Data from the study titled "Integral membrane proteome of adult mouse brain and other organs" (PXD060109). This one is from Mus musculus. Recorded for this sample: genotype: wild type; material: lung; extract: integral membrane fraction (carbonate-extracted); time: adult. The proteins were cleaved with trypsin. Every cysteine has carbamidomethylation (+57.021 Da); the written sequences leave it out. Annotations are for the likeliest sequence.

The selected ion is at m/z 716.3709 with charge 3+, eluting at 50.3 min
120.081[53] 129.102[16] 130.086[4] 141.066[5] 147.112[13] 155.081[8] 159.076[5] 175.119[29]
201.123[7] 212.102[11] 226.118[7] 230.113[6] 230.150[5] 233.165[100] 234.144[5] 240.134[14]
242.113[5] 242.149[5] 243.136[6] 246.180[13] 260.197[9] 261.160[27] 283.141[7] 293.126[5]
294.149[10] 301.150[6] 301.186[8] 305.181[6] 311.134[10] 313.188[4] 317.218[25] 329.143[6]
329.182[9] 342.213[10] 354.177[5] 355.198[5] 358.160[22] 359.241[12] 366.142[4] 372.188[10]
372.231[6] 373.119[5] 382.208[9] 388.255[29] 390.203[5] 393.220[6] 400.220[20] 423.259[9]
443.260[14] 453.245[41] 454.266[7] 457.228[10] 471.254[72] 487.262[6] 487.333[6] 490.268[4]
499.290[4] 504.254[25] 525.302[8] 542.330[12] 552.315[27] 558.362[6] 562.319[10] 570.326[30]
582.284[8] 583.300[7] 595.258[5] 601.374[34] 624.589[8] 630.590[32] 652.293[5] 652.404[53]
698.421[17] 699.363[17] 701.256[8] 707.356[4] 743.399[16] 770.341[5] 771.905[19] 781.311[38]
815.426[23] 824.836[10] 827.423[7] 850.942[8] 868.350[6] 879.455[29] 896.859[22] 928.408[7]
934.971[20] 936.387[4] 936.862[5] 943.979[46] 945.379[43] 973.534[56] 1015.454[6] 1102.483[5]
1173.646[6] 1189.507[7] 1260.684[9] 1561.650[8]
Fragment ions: 147.112: y1 +K | 234.144: y2 +S | 305.181: y3 +A | 562.319: y5 +KE | 973.534: y9 | 487.262: y9^2 | 1173.646: y11 +SI | 1260.684: y12 +S | 743.399: y14^2 +PQ | 771.905: y15^2 +G | 815.426: y16^2 +S | 850.942: y17^2 +A | 879.455: y18^2 +G | 943.979: y19^2 +E | 261.160: b2 +FI | 390.203: b3 +E | 129.102: y1-H2O | 130.086: y1-NH3 | 934.971: y19-H2O^2 | 372.188: b3-H2O | 233.165: a2 | 242.113: int SGP | 283.141: int GPQ | 329.182: int KEA | 443.260: int AKDK | 120.081: imm F
What it could be:
1. FIEGASGPQSSIPAKDKEASK - 99%
PTMs: none
Matched intensity: 35%
Backbone bonds with an ion: 13 of 20
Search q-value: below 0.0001
From protein: Sodium-dependent phosphate transport protein 2B (Slc34a2, Q9DBP0)
Position in protein: 17-37
Species: Mus musculus
Measured neutral mass: 2146.091 Da
Order not fixed by the main ion series: F1-I2, P8-Q9, S11-I12, P13-D16, K17-E18